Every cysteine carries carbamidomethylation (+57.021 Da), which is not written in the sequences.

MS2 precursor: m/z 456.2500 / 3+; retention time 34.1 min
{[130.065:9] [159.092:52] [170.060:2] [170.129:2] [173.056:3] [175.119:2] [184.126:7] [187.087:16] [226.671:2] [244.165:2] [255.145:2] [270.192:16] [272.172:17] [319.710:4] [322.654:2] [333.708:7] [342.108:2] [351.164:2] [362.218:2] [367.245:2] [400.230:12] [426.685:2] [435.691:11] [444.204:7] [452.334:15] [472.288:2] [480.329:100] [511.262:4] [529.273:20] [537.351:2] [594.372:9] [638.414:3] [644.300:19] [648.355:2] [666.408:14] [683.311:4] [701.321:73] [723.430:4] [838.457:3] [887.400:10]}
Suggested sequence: RLPLWGDEQPR
Confidence: 0.90
PTMs: none
Chemical formula: C61H95N19O17
Calculated monoisotopic mass: 1365.7153 Da
Precursor error: +9.4 ppm
Intensity explained: 88%
Neutral mass: 1365.728 Da
Identified fragments: 159.092 is immonium W | 173.056 is internal GD | 175.119 is y_1 | 184.126 is b_3^2 | 255.145 is y_2-17 | 270.192 is b_2 | 272.172 is y_2 | 322.654 is y_5^2 | 333.708 is b_5^2 | 351.164 is y_6^2 | 362.218 is b_6^2 | 367.245 is b_3 | 400.230 is y_3 | 435.691 is y_7-17^2 | 444.204 is y_7^2 | 452.334 is a_4 | 480.329 is b_4 | 511.262 is y_4-18 | 529.273 is y_4 | 638.414 is a_5 | 644.300 is y_5 | 666.408 is b_5 | 683.311 is y_6-18 | 701.321 is y_6 | 723.430 is b_6 | 838.457 is b_7 | 887.400 is y_7

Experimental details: Method used for fragmentation: HCD. Source: synthetic peptides.